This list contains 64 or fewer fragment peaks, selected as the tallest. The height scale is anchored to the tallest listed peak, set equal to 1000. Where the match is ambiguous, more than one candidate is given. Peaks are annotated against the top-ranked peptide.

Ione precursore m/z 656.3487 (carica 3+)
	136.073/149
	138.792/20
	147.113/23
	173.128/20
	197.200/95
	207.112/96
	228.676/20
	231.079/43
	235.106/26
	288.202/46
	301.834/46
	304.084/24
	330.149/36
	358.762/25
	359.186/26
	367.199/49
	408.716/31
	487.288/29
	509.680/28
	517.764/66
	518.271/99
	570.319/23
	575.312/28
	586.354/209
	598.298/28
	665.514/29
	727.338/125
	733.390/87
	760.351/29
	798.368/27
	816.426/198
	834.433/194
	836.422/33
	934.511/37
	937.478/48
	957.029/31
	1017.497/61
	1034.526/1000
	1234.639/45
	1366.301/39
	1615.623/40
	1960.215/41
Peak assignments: 147.113 (y1) | 575.312 (y5) | 836.422 (y7) | 937.478 (y8) | 1034.526 (y9) | 517.764 (y9 2+) | 1234.639 (y11) | 487.288 (b5) | 586.354 (b6) | 733.390 (b7) | 367.199 (b7 2+) | 834.433 (b8) | 1017.497 (y9-NH3) | 816.426 (b8-H2O) | 408.716 (b8-H2O 2+)
Likeliest peptide: KVTSAVM(ox)TVPTNFGDKQK, 0.99
Modified residues: oxidation on M7; Molecular formula: C85H143N23O28S; Calculated monoisotopic mass: 1966.0194 Da; Share of listed intensity explained: 63%; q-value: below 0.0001; Protein: Ribosome-associated complex subunit SSZ1 (SMACR_01370, A0A8S8ZW18); Stretches of unproven order: K1-A5, N12-F13, G14-Q17

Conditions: The sample analysed here came from Sordaria macrospora. Experimental condition: strain: R19027 (wild type); genotype: wild type; genome: PRJNA391581; material: mycelium; time: 7 days; medium: BMM liquid medium; method: trypsin digestion, pH 8. Cleavage enzyme: trypsin.